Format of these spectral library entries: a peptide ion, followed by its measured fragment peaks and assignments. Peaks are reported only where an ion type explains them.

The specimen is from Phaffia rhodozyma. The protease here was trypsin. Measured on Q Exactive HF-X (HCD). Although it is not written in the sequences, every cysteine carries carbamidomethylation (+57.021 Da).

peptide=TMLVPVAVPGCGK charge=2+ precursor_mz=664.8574
129.1023,10% (y1-H2O)
130.0864,3% (y1-NH3)
147.1125,6% (y1)
155.0816,3% (int. PG)
169.1334,8% (int. VP-CO)
197.1285,7% (int. VP)
205.1004,20% (a2)
233.0953,79% (b2)
268.1651,13% (int. PVA)
315.1114,3% (int. PGC)
346.1790,78% (b3)
364.1643,4% (y3)
367.2334,7% (int. VPVA)
417.2517,6% (a4)
442.7366,11% (y9++)
445.2472,6% (b4)
518.2388,100% (y5)
617.3065,10% (y6)
688.3455,11% (y7)
787.4120,4% (y8)
884.4651,67% (y9)
983.5289,3% (y10)
ID confidence: very high, 99%

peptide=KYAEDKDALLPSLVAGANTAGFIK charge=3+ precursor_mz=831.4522
120.0809,7% (imm. F)
129.1023,34% (y1-H2O)
136.0757,6% (imm. Y)
147.1127,7% (y1)
157.0972,14% (int. PS-CO)
167.0815,11% (int. PS-H2O)
185.0920,18% (int. PS)
260.1967,6% (y2)
280.1654,23% (int. LPS-H2O)
292.1659,4% (b2)
298.1760,34% (int. LPS)
300.1550,4% (int. DAL)
363.2030,4% (b3)
397.2443,17% (int. PSLV)
464.2864,13% (y4)
468.2816,7% (int. PSLVA)
492.2460,5% (b4)
517.7616,9% (b9++)
535.3231,8% (y5)
574.3038,13% (b10++)
607.2720,8% (b5)
622.8293,5% (b11++)
636.3739,6% (y6)
657.3383,10% (b12-H2O++)
666.3455,23% (b12++)
673.3771,15% (y14++)
713.8803,8% (b13-H2O++)
722.8870,18% (b13++)
735.3645,6% (b6)
750.4142,16% (y7)
772.4250,9% (b14++)
821.4520,14% (y8)
878.4730,84% (y9)
921.4286,5% (b8)
949.5103,100% (y10)
1034.5151,22% (b9)
1048.5779,42% (y11)
1129.5875,4% (b10-H2O)
1147.5986,58% (b10)
1161.6630,9% (y12)
1248.6942,9% (y13)
1345.7462,35% (y14)
ID confidence: very high, 99%

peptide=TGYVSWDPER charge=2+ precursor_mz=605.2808
131.0815,7% (a2)
136.0756,100% (imm. Y)
158.0925,3% (y1-NH3)
159.0765,7% (b2)
159.0917,5% (imm. W)
175.1188,23% (y1)
322.1393,43% (b3)
384.1860,4% (y3-NH3)
401.2137,69% (y3)
421.2076,4% (b4)
516.2403,8% (y4)
702.3198,14% (y5)
789.3514,68% (y6)
888.4199,29% (y7)
1051.4795,4% (y8)
ID confidence: very high, 99%